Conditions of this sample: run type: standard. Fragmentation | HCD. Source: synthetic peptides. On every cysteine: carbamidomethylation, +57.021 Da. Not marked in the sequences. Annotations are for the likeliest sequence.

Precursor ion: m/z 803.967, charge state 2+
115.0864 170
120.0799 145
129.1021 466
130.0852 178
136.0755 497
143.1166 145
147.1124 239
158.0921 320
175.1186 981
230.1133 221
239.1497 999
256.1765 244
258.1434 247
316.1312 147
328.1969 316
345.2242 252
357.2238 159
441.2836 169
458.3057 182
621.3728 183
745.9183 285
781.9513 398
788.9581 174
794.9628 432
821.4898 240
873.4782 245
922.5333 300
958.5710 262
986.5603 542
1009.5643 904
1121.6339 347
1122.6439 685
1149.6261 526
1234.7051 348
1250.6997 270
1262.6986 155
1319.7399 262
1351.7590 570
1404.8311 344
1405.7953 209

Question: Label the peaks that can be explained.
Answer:
y1: 175.1186
y3: 345.2242
y4: 458.3057
y5: 621.3728
y7: 821.4898
y8: 922.5333
y9: 1009.5643
y10: 1122.6439
y11: 1250.6997
y12: 1351.7590
b2: 256.1765
b3: 357.2238
b8: 873.4782
b9: 986.5603
b10: 1149.6261
b11: 1262.6986
b12: 1319.7399
y1-NH3: 158.0921
y3-NH3: 328.1969
y4-NH3: 441.2836
y13-NH3++: 745.9183
b2-NH3: 239.1497
a9: 958.5710
a10: 1121.6339
a11: 1234.7051
precursor-H2O++: 794.9628
int(TQ): 230.1133
immonium Y: 136.0755

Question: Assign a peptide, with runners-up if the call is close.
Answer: VRTQLSTSLYIGLR, probability 99%

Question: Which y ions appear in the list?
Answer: y1, y3, y4, y5, y7, y8, y9, y10, y11 and y12.

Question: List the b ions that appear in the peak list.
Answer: b2, b3, b8, b9, b10, b11 and b12.

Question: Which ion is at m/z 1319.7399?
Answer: m/z 1319.7399 is due to b12, that is, the first 12 residues (VRTQLSTSLYIG), charge 1+.